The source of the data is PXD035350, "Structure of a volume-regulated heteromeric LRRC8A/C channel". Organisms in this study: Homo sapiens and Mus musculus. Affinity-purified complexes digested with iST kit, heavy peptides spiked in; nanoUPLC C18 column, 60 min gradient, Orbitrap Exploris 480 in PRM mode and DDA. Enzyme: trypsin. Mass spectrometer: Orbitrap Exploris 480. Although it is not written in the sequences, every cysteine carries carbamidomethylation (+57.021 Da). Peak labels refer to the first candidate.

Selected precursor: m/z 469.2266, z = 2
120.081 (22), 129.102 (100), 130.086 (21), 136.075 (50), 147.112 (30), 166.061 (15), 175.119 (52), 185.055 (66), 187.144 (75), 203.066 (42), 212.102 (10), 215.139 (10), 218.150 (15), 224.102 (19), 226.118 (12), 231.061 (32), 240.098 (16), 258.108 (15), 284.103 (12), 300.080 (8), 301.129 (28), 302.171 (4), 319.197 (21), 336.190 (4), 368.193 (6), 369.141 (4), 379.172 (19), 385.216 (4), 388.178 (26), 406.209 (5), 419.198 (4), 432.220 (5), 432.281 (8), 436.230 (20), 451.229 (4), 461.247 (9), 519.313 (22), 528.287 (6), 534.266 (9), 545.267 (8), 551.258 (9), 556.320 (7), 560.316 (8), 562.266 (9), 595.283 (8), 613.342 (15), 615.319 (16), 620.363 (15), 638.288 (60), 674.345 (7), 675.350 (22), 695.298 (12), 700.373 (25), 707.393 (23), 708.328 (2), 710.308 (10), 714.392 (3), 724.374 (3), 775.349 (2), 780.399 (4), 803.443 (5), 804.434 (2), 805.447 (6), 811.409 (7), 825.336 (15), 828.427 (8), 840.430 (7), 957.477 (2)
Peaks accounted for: y1-H2O 129.102, y1-NH3 130.086, y1 147.112, a2 203.066, y2 218.150, b2 231.061, b3-H2O 300.080, y3-NH3 302.171, y3 319.197, y4 432.281, y5 519.313, y6 620.363, y7 707.393
Sequences that fit:
  DDSTSLTAK | very high, 99%
Explained intensity: 30%
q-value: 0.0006
Source protein: Myomegalin (PDE4DIP, Q5VU43)
Stretches of unproven order: none